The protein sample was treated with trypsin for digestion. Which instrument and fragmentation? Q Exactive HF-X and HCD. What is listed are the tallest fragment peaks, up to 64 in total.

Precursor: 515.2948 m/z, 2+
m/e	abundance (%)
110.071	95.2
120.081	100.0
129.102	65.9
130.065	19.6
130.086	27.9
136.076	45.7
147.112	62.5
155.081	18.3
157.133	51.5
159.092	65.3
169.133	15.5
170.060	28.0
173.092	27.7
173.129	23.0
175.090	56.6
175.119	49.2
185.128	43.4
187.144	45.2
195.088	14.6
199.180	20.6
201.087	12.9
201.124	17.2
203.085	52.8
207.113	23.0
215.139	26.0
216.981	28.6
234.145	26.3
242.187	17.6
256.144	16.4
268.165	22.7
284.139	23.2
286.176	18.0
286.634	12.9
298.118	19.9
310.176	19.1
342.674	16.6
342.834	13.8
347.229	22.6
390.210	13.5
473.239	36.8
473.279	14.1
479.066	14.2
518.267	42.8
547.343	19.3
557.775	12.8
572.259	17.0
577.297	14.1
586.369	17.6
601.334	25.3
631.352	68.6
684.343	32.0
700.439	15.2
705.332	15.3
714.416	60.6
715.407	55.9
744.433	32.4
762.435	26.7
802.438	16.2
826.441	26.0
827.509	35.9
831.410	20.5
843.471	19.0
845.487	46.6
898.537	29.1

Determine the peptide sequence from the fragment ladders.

Precursor m/z 515.2948, charge 2+, neutral mass 1028.575 Da.

y-ion series, C-terminus onward, starting at 19.018 (water plus a proton):
y1 147.112: +128.094 = K
y2 310.176: +163.064 = Y
y3 473.239: +163.063 = Y
y4 601.334: +128.095 = K
y5 714.416: +113.082 = L/I
y6 827.509: +113.093 = L/I
y7 898.537: +71.028 = A
From the last y ion to the intact peptide (MH+): 131.05 = M

We match the spectrum to MAILKYYK, calculated mass 1028.573 Da. The ladders do not distinguish L from I.

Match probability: 99%
Ions assigned: 147.112 [y1], 310.176 [y2], 473.239 [y3], 601.334 [y4], 714.416 [y5], 827.509 [y6], 898.537 [y7], 203.085 [b2], 129.102 [y1-H2O], 130.086 [y1-NH3], 175.090 [a2], 136.076 [imm Y]